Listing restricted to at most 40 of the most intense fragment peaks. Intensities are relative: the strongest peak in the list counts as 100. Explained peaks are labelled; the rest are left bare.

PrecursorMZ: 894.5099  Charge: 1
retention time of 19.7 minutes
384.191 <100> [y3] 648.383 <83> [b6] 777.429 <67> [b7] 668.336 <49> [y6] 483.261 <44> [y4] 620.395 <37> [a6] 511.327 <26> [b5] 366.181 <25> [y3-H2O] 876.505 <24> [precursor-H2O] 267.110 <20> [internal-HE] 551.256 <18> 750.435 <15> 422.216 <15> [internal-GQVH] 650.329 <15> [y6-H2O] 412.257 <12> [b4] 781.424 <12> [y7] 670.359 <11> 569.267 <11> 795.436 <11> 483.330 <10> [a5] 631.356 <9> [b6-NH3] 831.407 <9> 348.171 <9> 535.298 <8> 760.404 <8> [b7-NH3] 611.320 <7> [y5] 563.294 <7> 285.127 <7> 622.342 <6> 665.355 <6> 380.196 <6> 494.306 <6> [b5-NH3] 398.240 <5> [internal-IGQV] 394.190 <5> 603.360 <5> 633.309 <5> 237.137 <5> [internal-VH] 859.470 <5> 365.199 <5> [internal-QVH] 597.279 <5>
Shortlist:
- LIGQVHEV 0.99
Modifications: none
Calculated monoisotopic mass: 893.4971 Da
Explained intensity: 80%
Cleavages seen: 7 of 7
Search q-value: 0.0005
Source protein: Protein furry homolog (FRY, Q5TBA9)
Species: Homo sapiens
Observed mass: 893.503 Da

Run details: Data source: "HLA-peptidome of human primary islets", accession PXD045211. The sample was prepared from Homo sapiens. Sample details: material: pancreatic islets; clinical group: non-diabetic donor; treatment: none (untreated); extract: HLA class I-bound peptides (W6/32 immunoprecipitation). The samples were not digested with a protease. Data were collected on timsTOF SCP.